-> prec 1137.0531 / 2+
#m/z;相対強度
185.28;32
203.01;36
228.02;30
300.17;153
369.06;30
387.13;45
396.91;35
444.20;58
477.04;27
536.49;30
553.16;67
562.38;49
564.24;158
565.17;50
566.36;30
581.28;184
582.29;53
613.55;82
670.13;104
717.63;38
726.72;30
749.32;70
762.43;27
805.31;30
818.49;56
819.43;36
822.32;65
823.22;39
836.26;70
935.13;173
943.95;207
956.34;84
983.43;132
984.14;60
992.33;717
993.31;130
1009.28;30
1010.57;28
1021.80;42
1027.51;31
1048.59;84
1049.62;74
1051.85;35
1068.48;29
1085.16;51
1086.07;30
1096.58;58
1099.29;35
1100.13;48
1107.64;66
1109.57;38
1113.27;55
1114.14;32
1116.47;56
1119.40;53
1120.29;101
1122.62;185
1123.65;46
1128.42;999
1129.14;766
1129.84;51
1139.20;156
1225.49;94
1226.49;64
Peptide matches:
1) [Formyl]-RDSGHPASPYEIIFLRDSQG (85%)
Modifications: formylation on the N-terminus
Matched intensity: 55%
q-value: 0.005
Neutral mass: 2272.092 Da
Order not fixed by the main ion series: R1-D2, P6-A7, P9-Y10, F14-L15, R16-D17, S18-G20
Annotated peaks:
- b2, 300.17
- b3-18, 369.06
- b3, 387.13
- b4, 444.20
- a5, 553.16
- y5, 562.38
- b5-17, 564.24
- b5-17 isotope, 565.17
- b5, 581.28
- b5 isotope, 582.29
- b11^2+, 613.55
- b12^2+, 670.13
- b7, 749.32
- y7-17, 805.31
- b8-18, 818.49
- y7, 822.32
- y7 isotope, 823.22
- b8, 836.26
- y17^2+, 943.95
- b17^2+, 992.33
- y9, 1048.59
- a10, 1068.48
- b10, 1096.58
- p-18^2+, 1128.42
- b11, 1225.49
- b11 isotope, 1226.49

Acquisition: This one is from Sus scrofa domesticus. Experimental condition: strain: Duroc; material: seminal plasma extracellular vesicles; method: nano-LC C18, Orbitrap Fusion Lumos, positive mode, data-dependent acquisition. The digesting enzyme was trypsin. Note that fragmentation was by HCD. The fragment scans are low resolution (about ±0.5 m/z).